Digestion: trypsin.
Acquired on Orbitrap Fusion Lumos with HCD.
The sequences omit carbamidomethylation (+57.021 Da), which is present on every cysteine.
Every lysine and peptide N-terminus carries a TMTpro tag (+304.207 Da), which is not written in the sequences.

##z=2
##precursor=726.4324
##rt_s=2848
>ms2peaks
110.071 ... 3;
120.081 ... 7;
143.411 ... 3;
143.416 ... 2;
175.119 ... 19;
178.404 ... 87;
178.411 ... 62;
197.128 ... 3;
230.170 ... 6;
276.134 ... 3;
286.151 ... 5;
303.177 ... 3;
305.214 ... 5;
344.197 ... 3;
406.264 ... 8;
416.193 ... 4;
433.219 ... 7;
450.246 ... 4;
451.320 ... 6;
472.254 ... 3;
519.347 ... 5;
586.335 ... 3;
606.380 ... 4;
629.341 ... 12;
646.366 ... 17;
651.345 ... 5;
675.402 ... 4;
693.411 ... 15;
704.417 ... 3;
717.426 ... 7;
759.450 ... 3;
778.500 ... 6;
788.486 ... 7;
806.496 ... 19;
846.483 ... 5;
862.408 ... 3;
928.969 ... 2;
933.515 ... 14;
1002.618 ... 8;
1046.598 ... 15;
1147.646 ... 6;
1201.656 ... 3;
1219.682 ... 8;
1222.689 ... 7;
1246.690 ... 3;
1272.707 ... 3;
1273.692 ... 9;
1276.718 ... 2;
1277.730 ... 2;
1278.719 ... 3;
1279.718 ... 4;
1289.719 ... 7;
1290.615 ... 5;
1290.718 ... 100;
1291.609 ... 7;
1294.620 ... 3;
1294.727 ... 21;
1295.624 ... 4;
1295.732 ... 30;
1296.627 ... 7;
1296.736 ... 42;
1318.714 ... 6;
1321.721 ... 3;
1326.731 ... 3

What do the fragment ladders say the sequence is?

Precursor m/z 726.4324 at 2+ works out to 1450.850 Da neutral mass.

Start at 19.018 (water plus a proton) and follow the y series from the C-terminus:
y1 175.119: +156.101 = R
y2 303.177: +128.058 = Q
y3 450.246: +147.069 = F
y5 646.366: +196.120 = a gap that could be P + V
y6 759.450: +113.084 = L/I
y7 846.483: +87.033 = S
y8 933.515: +87.032 = S
y9 1046.598: +113.083 = L/I
Subtracting the last y ion from MH+: 405.26 = T with the terminal +304.21

In the b series, reading runs from the N-terminus and begins at a proton (1.007):
b1 406.264: +405.257 = T with the terminal +304.21
b2 519.347: +113.083 = L/I
b3 606.380: +87.033 = S
b4 693.411: +87.031 = S
b5 806.496: +113.085 = L/I
b7 1002.618: +196.122 = a gap that could be P + V
b9 1277.730: +275.112 = a gap that could be F + Q, or M(+15.99) + Q
From the end of the b ladder to the whole peptide (MH+, less water): 156.12 = R

Result: TLSSL(196.122 Da)FQR, incomplete where a mass is shown. L stands for leucine or isoleucine, which have the same mass.

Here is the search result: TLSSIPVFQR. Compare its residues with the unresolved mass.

PV weighs 196.121, for the gap of 196.122.
Peptide mass: 1450.847 Da (calculated).

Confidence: 99%
Peak labels: imm. F (120.081) | y1 (175.119) | y2-NH3 (286.151) | y2 (303.177) | tag ion (305.214) | PVF internal (344.197) | b1 (406.264) | y3-NH3 (433.219) | y3 (450.246) | PVFQ internal (472.254) | b2 (519.347) | b3 (606.380) | y5-NH3 (629.341) | y5 (646.366) | b4-H2O (675.402) | b4 (693.411) | prec-H2O++ (717.426) | y6 (759.450) | a5 (778.500) | b5-H2O (788.486) | b5 (806.496) | y7 (846.483) | y8 (933.515) | b7 (1002.618) | y9 (1046.598) | b9 (1277.730)